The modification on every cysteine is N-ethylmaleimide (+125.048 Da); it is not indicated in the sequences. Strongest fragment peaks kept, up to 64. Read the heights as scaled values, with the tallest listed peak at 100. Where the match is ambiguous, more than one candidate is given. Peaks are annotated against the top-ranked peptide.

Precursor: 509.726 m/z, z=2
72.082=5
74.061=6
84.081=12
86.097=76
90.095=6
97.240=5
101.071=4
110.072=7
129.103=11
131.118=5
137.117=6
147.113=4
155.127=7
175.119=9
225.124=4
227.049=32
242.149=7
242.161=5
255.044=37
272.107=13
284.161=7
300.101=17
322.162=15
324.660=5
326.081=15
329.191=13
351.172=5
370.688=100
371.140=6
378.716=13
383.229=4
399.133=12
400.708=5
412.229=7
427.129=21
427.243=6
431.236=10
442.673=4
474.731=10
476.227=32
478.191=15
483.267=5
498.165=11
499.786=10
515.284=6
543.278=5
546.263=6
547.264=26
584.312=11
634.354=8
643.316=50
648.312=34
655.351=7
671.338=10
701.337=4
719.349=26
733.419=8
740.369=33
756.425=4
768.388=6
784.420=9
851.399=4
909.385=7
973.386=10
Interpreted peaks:
648.31: y6
476.23: y4
547.26: y5
719.35: y7
300.10: b2
272.11: a2
329.19: y3
584.31: y6-CH4SO
655.35: y7-CH4SO
412.23: y4-CH4SO
155.13: y1
137.12: y1-H2O
371.14: b3
74.06: immonium T
351.17: y7-H2O++
242.16: y2
483.27: y5-CH4SO
324.66: y6++
701.34: y7-H2O
Best match: CAATAM(+15.99)SSK(+8.01)
Probability: 99%
Modified residues: oxidation on M6 and a heavy SILAC label on K9
Molecular formula: C33[13C]6H67N9[15N]2O16S2
Share of listed intensity explained: 26%
Cleavages seen: 7 of 8
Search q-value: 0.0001
Protein's organism: Drosophila melanogaster

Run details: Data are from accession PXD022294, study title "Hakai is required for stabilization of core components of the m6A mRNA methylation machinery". Organism of origin: Drosophila melanogaster. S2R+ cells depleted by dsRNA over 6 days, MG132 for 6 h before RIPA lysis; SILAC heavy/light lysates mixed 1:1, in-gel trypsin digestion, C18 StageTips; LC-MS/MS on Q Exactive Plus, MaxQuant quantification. Conditions of this sample: strain: S2R+; material: cells; silac mix: Hakai knockdown (heavy) vs lacZ control knockdown (light), forward. Proteins were digested with trypsin. Mass spectrometer Q Exactive Plus, fragmentation HCD.